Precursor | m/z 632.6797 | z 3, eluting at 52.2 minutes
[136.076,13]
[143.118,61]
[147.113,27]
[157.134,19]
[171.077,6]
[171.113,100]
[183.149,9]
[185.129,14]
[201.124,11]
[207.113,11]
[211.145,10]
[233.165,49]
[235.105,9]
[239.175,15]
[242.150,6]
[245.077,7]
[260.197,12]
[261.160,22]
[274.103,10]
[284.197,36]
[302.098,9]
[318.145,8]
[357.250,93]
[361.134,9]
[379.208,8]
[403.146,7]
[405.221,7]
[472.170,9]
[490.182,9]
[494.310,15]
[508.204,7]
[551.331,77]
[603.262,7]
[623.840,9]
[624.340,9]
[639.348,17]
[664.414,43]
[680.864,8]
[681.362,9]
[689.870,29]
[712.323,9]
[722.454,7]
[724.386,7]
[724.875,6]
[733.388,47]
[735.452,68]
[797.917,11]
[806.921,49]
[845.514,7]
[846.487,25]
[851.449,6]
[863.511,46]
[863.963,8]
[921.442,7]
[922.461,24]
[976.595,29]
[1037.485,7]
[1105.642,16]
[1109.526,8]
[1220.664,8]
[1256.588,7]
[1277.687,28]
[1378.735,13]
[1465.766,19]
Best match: VAIFSTGDELQAIGHPLK
Reliability: 99%
Alternative assignments: none
Molecular formula: C86H138N22O26
Calculated mass: 1895.0153 Da
Precursor mass error: +1.1 ppm
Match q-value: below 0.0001
Protein: Molybdopterin molybdenumtransferase (moeA, A0A6L9JDX2)
Protein's organism: Photorhabdus laumondii
Order not shown by the fragments: V1-A2
Fragment ions:
m/z 143.118: a2
m/z 147.113: y1
m/z 157.134: internal AI-CO
m/z 171.113: b2
m/z 183.149: internal PL-CO
m/z 185.129: internal AI
m/z 207.113: internal FS-CO
m/z 211.145: internal PL
m/z 233.165: internal IF-CO
m/z 235.105: internal FS
m/z 242.150: internal LQ
m/z 245.077: internal DE
m/z 260.197: y2
m/z 261.160: internal IF
m/z 274.103: internal TGD
m/z 284.197: b3
m/z 302.098: internal GDE
m/z 357.250: y3
m/z 361.134: internal STGD
m/z 379.208: internal AIGH
m/z 403.146: internal TGDE
m/z 405.221: internal IGHP
m/z 494.310: y4
m/z 551.331: y5
m/z 639.348: y12(2+)
m/z 664.414: y6
m/z 680.864: y13-H2O(2+)
m/z 681.362: y13-NH3(2+)
m/z 689.870: y13(2+)
m/z 724.386: y14-H2O(2+)
m/z 724.875: y14-NH3(2+)
m/z 733.388: y14(2+)
m/z 735.452: y7
m/z 797.917: y15-H2O(2+)
m/z 806.921: y15(2+)
m/z 846.487: y8-NH3
m/z 863.511: y8
m/z 976.595: y9
m/z 1105.642: y10
m/z 1220.664: y11
m/z 1277.687: y12
m/z 1378.735: y13
m/z 1465.766: y14

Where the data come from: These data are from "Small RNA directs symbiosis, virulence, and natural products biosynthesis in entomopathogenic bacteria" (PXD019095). Species sampled: Photorhabdus laumondii. Digestion enzyme: trypsin. Data were collected on Q Exactive.